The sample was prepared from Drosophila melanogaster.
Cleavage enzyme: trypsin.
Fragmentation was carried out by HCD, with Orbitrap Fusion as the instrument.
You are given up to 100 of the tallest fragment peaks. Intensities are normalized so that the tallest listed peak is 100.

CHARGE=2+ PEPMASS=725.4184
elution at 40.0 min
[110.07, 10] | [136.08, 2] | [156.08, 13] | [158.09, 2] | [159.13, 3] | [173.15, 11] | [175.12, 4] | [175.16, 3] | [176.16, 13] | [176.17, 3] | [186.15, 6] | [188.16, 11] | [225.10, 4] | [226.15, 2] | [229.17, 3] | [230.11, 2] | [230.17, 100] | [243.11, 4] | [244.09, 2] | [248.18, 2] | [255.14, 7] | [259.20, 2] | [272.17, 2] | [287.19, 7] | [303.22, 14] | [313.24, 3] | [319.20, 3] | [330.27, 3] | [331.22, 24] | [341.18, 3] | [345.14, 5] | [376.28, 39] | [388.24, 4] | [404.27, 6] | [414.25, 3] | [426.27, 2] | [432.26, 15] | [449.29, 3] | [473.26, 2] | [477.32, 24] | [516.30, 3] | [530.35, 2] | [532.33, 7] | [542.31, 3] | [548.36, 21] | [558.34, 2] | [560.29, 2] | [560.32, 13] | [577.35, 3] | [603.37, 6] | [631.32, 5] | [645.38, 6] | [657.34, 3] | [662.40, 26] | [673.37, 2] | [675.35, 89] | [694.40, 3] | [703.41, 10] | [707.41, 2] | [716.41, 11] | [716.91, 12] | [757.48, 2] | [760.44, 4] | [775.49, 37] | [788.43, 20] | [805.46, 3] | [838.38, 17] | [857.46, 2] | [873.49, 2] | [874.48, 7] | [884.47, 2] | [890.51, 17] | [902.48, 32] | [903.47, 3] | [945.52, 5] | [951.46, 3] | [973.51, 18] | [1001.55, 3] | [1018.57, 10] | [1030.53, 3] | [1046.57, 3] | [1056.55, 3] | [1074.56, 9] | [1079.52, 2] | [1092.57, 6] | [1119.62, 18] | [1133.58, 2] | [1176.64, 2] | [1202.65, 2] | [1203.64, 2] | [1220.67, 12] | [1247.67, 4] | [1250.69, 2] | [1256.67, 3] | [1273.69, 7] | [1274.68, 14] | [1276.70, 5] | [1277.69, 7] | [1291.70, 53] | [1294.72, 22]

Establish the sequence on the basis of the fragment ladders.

From precursor m/z 725.4184 and charge 2+, the neutral mass comes to 1448.822 Da.

y ladder from the C-terminus, baseline water + proton = 19.018:
y1 376.28: +357.26 = K(+229.16)
y2 477.32: +101.04 = T
y3 548.36: +71.04 = A
y4 662.40: +114.04 = N
y5 775.49: +113.09 = L/I
y6 890.51: +115.02 = D
y7 1018.57: +128.06 = Q
y8 1119.62: +101.05 = T
Step from the final y ion to the whole peptide (MH+): 330.21 = T with the terminal +229.16

From a start of one proton (1.007), the b ions read from the N-terminal end:
b1 331.22: +330.21 = T with the terminal +229.16
b2 432.26: +101.04 = T
b3 560.32: +128.06 = Q
b4 675.35: +115.03 = D
b5 788.43: +113.08 = L/I
b6 902.48: +114.05 = N
b7 973.51: +71.03 = A
b8 1074.56: +101.05 = T
Spacing between the final b ion and MH+ minus water: 357.26 = K(+229.16)

The peptide matched here is [TMT6plex]-TTQDLNATK[TMT6plex]; its mass is calculated as 1448.824 Da. The steps do not tell L from I, so the letters chosen there are not shown by the ladders.

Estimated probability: 99%
Peak identities:
  230.17 cleaved tag
  675.35 b4
  376.28 y1
  775.49 y5
  902.48 b6
  662.40 y4
  477.32 y2
  331.22 b1
  548.36 y3
  788.43 b5
  973.51 b7
  1119.62 y8
  890.51 y6
  432.26 b2
  303.22 a1
  560.32 b3
  716.91 prec-NH3²⁺
  716.41 prec-H2O²⁺
  1018.57 y7
  1074.56 b8
  874.48 a6
  532.33 a3
  404.27 a2
  645.38 y4-NH3
  945.52 a7
  345.14 int. TQD
  760.44 a5
  1001.55 y7-NH3
  1046.57 a8
  414.25 b2-H2O
  542.31 b3-H2O
  1056.55 b8-H2O
  657.34 b4-H2O
  884.47 b6-H2O
  230.11 int. TQ
  873.49 y6-NH3
  244.09 int. QD
  530.35 y3-H2O
  757.48 y5-H2O